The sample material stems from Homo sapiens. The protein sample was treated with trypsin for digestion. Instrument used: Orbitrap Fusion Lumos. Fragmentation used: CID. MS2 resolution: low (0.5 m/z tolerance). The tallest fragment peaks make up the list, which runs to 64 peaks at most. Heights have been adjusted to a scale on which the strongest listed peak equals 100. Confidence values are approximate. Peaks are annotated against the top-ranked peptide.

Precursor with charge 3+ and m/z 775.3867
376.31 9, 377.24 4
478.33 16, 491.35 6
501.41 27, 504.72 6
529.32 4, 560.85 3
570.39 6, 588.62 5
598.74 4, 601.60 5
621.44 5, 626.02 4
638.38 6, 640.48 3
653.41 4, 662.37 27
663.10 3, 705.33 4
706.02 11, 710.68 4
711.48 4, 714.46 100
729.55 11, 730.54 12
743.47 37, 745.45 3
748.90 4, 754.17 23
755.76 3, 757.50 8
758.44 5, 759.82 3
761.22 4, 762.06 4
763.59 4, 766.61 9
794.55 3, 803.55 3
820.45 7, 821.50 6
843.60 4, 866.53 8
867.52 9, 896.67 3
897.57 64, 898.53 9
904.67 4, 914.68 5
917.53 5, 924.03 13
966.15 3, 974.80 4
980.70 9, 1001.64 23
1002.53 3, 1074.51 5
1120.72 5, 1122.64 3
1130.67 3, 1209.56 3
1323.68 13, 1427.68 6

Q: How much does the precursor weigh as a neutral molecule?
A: The expression (m/z − 1.00728) × 3 evaluates to 2323.138 Da.

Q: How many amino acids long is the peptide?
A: A total of 15 residues.

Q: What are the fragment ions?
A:
ion	m/z
y1	376.31
y2	491.35
y3	638.38
y6	1074.51
y9	1427.68
y9++	714.46
y13++	924.03
b2	478.33
b6	897.57
b8	1122.64
b9++	626.02
b10++	706.02
b13++	917.53
y3-NH3	621.44
y12-H2O++	866.53
b6 13C	898.53

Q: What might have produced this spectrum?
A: {"(tmt)-FTPPPQPQQC(cam)M(ox)EFDK(tmt)": "very strong, 99%"}

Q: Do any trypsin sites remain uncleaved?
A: None present.